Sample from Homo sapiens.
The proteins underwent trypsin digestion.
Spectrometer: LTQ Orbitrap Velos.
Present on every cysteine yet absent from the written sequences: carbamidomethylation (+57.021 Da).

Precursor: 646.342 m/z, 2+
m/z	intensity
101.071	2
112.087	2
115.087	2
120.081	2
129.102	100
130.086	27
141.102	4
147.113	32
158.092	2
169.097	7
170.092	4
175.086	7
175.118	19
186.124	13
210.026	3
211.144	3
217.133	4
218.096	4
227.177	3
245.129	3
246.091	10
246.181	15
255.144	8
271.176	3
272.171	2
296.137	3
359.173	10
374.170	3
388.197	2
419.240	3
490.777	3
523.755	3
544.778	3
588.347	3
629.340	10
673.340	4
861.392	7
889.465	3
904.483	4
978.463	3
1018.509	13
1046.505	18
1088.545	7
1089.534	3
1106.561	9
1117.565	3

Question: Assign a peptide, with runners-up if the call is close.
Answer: GKW[Oxidation]ERPFEVK [90%]

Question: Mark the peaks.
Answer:
112.09,R-17 immonium
120.08,F immonium
129.10,y1-18
130.09,y1-17
147.11,y1
169.10,b2-17
186.12,b2
246.18,y2
374.17,internal-PFE
388.20,b3
523.76,b8^2
544.78,y8-18^2
673.34,b5
904.48,y7
1018.51,a8
1046.51,b8
1088.55,y8-18
1089.53,y8-17
1106.56,y8

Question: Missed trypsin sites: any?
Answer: Yes, 1; the enzyme did not cut after K2.

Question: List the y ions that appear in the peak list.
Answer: y1, y2, y7 and y8.

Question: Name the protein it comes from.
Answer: Alpha-1-antitrypsin (SERPINA1, P01009), residues 216 to 225.

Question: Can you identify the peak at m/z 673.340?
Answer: m/z 673.340 is assigned as b5, that is, the first 5 residues (GKWER), charge 1+.